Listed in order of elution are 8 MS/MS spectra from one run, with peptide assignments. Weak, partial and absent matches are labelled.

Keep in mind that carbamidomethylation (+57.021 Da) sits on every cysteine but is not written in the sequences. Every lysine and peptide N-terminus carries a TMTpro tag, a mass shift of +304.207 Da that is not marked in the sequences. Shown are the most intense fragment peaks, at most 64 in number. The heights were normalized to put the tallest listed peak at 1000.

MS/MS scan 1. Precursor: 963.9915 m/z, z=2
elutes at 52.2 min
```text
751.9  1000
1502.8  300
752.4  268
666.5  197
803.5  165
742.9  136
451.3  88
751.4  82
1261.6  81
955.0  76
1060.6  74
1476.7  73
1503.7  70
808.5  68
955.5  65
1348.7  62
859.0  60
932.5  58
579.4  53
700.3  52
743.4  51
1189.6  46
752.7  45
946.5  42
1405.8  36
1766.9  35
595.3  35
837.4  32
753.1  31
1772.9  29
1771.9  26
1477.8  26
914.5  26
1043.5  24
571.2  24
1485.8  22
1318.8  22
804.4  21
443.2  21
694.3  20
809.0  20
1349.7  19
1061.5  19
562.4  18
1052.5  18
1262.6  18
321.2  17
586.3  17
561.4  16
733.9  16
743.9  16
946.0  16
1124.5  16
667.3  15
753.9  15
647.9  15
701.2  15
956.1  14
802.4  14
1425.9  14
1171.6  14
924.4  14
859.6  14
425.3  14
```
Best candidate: not identified

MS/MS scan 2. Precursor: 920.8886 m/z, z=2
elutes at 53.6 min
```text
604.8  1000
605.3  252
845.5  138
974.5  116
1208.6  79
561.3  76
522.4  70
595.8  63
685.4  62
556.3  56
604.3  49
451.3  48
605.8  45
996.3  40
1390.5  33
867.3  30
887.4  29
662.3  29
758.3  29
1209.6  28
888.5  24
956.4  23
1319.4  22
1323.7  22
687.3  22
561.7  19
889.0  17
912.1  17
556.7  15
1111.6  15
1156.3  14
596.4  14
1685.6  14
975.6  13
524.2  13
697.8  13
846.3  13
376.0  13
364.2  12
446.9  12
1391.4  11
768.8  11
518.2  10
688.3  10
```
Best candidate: unassigned

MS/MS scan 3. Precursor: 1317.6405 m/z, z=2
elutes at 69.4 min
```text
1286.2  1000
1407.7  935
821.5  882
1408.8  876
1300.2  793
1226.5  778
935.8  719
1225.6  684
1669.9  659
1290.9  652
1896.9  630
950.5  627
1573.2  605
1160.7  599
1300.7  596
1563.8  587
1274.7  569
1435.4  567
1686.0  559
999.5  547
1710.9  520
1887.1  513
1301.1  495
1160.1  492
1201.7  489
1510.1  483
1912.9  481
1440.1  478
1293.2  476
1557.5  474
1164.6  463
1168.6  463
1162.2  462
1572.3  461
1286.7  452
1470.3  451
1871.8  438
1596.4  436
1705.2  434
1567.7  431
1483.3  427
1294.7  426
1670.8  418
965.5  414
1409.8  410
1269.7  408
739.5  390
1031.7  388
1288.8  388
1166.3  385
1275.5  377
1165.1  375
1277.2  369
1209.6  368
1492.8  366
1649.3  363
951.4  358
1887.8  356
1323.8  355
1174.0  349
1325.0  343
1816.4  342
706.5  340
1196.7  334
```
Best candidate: no reliable match

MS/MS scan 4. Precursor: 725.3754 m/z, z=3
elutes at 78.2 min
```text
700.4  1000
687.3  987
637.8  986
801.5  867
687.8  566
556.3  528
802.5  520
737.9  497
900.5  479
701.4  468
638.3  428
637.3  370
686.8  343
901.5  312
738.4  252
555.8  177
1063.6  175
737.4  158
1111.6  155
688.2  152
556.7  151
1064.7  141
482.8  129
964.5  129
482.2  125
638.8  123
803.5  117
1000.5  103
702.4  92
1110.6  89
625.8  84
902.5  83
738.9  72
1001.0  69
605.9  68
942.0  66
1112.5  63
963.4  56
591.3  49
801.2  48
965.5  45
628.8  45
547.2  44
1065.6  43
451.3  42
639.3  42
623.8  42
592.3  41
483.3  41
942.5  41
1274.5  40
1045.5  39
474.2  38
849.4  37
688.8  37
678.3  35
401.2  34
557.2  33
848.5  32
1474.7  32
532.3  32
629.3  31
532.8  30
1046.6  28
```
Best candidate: no confident match

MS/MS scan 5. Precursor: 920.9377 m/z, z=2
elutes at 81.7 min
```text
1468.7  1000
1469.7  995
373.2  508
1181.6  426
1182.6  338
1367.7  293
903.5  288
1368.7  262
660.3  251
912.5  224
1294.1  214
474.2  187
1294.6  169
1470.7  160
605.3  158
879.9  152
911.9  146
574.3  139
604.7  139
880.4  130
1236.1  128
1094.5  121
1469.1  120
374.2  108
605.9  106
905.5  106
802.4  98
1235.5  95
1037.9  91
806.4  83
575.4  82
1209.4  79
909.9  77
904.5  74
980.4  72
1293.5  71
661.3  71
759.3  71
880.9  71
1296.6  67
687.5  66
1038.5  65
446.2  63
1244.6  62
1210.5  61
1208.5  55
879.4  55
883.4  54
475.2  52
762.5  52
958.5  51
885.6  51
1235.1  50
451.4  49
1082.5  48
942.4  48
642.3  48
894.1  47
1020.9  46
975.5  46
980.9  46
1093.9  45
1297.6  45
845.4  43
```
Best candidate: no confident match

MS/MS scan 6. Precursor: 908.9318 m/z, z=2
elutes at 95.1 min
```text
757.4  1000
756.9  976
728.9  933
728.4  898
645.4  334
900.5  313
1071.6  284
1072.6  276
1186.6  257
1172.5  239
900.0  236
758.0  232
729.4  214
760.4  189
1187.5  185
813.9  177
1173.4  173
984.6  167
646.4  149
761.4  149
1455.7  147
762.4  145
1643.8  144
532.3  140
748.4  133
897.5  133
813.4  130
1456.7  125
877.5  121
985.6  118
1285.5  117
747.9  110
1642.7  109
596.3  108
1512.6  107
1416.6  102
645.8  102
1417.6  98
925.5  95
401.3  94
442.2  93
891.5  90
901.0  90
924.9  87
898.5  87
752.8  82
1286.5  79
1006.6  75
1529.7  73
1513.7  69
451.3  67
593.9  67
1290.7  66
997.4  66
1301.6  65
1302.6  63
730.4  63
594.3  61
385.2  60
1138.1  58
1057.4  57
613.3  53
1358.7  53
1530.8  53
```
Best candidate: unassigned

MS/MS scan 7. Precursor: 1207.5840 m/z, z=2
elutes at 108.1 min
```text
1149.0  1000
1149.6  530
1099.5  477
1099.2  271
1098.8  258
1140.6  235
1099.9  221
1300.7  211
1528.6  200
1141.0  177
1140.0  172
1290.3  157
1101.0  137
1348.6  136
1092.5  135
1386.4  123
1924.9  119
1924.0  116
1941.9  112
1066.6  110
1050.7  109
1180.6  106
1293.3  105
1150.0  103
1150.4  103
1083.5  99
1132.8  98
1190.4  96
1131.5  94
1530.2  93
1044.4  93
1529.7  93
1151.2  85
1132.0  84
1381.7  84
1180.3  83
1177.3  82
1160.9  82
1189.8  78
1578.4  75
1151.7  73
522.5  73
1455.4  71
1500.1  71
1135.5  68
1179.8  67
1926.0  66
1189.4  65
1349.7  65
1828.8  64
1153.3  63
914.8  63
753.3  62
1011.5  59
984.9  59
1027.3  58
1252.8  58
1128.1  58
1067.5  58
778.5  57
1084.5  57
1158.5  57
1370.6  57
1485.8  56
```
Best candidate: DITSDTENSNFGNEIQNLV
Est. probability: 90%
Calculated mass: 2413.1570 Da
Fragment assignments:
```text
1149.0  1000 "none"
1149.6  530 "none"
1099.5  477 "none"
1099.2  271 "none"
1098.8  258 "none"
1140.6  235 "none"
1099.9  221 "none"
1300.7  211 "none"
1528.6  200 "b11"
1141.0  177 "none"
1140.0  172 "none"
1290.3  157 "none"
1101.0  137 "none"
1348.6  136 "y12"
1092.5  135 "none"
1386.4  123 "none"
1924.9  119 "none"
1924.0  116 "b15-H2O"
1941.9  112 "b15"
1066.6  110 "b7"
1050.7  109 "none"
1180.6  106 "b8"
1293.3  105 "none"
1150.0  103 "none"
1150.4  103 "none"
1083.5  99 "none"
1132.8  98 "none"
1190.4  96 "none"
1131.5  94 "none"
1530.2  93 "none"
1044.4  93 "none"
1529.7  93 "b11+i"
1151.2  85 "none"
1132.0  84 "none"
1381.7  84 "b10"
1180.3  83 "none"
1177.3  82 "none"
1160.9  82 "none"
1189.8  78 "none"
1578.4  75 "none"
1151.7  73 "none"
522.5  73 "none"
1455.4  71 "none"
1500.1  71 "none"
1135.5  68 "none"
1179.8  67 "none"
1926.0  66 "none"
1189.4  65 "none"
1349.7  65 "y12+i"
1828.8  64 "b14"
1153.3  63 "none"
914.8  63 "none"
753.3  62 "none"
1011.5  59 "none"
984.9  59 "none"
1027.3  58 "none"
1252.8  58 "none"
1128.1  58 "none"
1067.5  58 "b7+i"
778.5  57 "none"
1084.5  57 "none"
1158.5  57 "none"
1370.6  57 "none"
1485.8  56 "none"
```

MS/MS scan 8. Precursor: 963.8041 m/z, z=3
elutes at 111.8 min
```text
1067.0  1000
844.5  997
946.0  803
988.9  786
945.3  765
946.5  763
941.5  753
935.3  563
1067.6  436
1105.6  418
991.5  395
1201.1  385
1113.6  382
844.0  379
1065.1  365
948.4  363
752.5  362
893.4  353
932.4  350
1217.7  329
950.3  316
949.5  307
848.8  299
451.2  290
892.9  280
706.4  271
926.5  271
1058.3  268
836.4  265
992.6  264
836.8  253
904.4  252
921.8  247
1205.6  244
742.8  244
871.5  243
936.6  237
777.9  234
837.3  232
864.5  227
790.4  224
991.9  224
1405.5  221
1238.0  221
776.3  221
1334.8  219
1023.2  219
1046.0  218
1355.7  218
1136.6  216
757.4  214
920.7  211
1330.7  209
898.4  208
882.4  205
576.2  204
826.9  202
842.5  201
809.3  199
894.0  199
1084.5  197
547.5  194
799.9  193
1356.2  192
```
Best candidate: none found

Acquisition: Organism: Macaca mulatta. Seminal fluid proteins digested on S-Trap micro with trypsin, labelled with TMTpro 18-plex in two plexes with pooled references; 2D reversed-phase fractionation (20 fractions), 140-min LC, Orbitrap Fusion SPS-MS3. Sample details: run type: fraction series; material: seminal fluid; mixed conditions: pre-THC, moderate THC, heavy THC and post-discontinuation samples plus pooled reference. The peptides result from digestion with trypsin. For these measurements the instrument was Orbitrap Fusion. Fragment masses are of low resolution, good to about 0.5 m/z.